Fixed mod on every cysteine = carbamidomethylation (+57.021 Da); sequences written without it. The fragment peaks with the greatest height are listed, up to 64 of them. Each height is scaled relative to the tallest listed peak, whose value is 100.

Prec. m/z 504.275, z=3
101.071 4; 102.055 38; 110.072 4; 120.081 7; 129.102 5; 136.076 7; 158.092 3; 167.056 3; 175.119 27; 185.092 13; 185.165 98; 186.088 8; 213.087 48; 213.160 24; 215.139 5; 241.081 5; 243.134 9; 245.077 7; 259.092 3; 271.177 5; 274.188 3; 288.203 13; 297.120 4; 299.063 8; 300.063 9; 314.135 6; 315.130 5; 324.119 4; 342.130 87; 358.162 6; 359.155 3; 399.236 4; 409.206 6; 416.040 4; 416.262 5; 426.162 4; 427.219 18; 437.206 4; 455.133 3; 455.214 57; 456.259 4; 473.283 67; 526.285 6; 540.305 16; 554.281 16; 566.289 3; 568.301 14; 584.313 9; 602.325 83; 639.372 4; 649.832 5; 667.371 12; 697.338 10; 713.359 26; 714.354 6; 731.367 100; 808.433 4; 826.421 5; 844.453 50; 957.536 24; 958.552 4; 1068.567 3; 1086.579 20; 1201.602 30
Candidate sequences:
1) VIPDELLEEGQLR, probability 0.99
Modified residues: none
Molecular formula: C66H111N17O23
Calculated mass: 1509.8039 Da
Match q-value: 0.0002
Protein: Cytochrome c oxidase subunit 2 (COX2, P00410)
Position in protein: 147-159
Species: Saccharomyces cerevisiae
Peptide ends: one end was not made by the enzyme
Order not shown by the fragments: V1-I2
Ion assignments:
Imm-Q: 101.071
Imm-E: 102.055
y1-NH3: 158.092
y1: 175.119
internal-PD-CO: 185.092
a2: 185.165
internal-GQ: 186.088
internal-PD: 213.087
b2: 213.160
internal-EL-CO: 215.139
internal-EE-H2O: 241.081
internal-EL: 243.134
internal-DE: 245.077
internal-EE: 259.092
y2-NH3: 271.177
y2: 288.203
internal-EGQ-H2O: 297.120
internal-EGQ: 315.130
internal-PDE-H2O: 324.119
internal-PDE: 342.130
internal-DEL: 358.162
y3-NH3: 399.236
y3: 416.262
internal-IPDE: 455.214
y4-NH3: 456.259
y4: 473.283
a5: 526.285
b5: 554.281
internal-PDELL: 568.301
y5-H2O: 584.313
y5: 602.325
a6: 639.372
y11 2+: 649.832
b6: 667.371
internal-PDELLE: 697.338
y6-H2O: 713.359
y6: 731.367
y7: 844.453
y8: 957.536
y9-H2O: 1068.567
y9: 1086.579
y10: 1201.602

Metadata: Taxonomy: Saccharomyces cerevisiae. The study asks how assembly of respiratory complex IV and ATP synthase (complex V) is coordinated in yeast mitochondria, identifying the protein Mra1 as a brake on complex IV assembly. Mitochondria from wild-type and knockout yeast were analysed by complexome profiling (blue-native gel slices) and by differential label-free proteomics of triplicate mitochondrial preparations. The sample: material: mitochondria. The digest was prepared with trypsin. The mass spectrometer was Orbitrap Exploris 480.